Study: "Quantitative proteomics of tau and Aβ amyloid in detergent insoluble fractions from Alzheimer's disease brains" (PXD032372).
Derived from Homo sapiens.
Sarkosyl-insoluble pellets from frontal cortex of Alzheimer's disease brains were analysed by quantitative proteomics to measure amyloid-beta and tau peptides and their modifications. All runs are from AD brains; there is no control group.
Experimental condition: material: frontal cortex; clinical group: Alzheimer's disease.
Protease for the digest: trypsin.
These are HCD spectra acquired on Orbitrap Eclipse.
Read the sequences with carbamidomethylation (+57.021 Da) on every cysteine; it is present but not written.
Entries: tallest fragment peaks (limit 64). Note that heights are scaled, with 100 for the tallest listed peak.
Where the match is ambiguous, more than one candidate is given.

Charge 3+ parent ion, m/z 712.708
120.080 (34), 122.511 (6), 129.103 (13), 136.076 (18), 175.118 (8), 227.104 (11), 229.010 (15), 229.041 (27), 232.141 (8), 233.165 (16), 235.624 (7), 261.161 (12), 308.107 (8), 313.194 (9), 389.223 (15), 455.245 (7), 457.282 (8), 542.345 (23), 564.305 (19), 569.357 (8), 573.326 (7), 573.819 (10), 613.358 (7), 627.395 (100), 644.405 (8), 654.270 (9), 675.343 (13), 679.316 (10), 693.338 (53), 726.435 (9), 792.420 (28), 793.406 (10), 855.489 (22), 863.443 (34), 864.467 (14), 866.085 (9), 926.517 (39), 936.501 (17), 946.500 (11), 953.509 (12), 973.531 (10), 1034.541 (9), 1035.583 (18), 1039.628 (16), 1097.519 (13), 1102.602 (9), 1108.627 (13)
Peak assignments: 564.305 is y6, 693.338 is y7, 792.420 is y8, 863.443 is y9, 1097.519 is y11, 613.358 is b5, 726.435 is b6, 855.489 is b7, 926.517 is b8, 129.103 is y1-H2O, 675.343 is y7-H2O, 455.245 is b8-NH3 2+, 1108.627 is b10-H2O
Sequence: KELLELEALSM[Oxidation]AVESTGTAK [probable, 90%]
Molecular formula: C91H158N22O34S
Intensity explained: 35%
Cleavages seen: 9 of 19
Protein: Major vault protein (MVP, Q14764)
Residues: 704-723
Species: Homo sapiens